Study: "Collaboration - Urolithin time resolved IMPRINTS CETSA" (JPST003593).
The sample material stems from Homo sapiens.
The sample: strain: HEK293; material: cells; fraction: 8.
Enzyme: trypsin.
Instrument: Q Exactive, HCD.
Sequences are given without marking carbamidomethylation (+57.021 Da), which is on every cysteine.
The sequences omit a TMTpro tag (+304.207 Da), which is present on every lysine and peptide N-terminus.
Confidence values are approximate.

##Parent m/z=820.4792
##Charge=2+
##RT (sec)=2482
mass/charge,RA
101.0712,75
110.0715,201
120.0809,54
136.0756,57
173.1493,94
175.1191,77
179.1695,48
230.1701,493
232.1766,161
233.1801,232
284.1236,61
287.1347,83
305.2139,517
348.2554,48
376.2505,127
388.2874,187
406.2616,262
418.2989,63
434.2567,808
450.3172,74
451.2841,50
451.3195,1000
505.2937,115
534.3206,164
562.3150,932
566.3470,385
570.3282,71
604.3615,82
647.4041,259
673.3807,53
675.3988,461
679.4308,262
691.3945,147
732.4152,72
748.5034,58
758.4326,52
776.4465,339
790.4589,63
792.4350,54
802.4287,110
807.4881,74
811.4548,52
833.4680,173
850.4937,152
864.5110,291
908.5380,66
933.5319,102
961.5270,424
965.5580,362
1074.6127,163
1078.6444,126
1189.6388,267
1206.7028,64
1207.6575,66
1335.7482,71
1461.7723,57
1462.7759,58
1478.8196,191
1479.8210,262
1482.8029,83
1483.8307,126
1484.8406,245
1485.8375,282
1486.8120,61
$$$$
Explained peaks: 451.3195 is y1, 566.3470 is y2, 679.4308 is y3, 807.4881 is y4, 864.5110 is y5, 965.5580 is y6, 1078.6444 is y7, 1206.7028 is y8, 434.2567 is b1, 562.3150 is b2, 675.3988 is b3, 776.4465 is b4, 833.4680 is b5, 961.5270 is b6, 1074.6127 is b7, 1189.6388 is b8, 790.4589 is y4-NH3, 758.4326 is b4-H2O, 406.2616 is a1, 534.3206 is a2, 647.4041 is a3, 933.5319 is a6, 287.1347 is int. TGQ, 101.0712 is Imm-Q, 305.2139 is whole tag
Hits:
1. EQITGQIDK (near certain, 99%)
Mods: only the fixed ones
Chemical formula: C59[13C]14H124N14[15N]4O23
Calculated mass: 1638.9438 Da
Precursor mass error: +0.0 ppm
Matched intensity: 63%
Backbone bonds with an ion: 8 of 8
Protein: E3 ubiquitin-protein ligase RBBP6 (RBBP6, Q7Z6E9)
Measured neutral mass: 1638.944 Da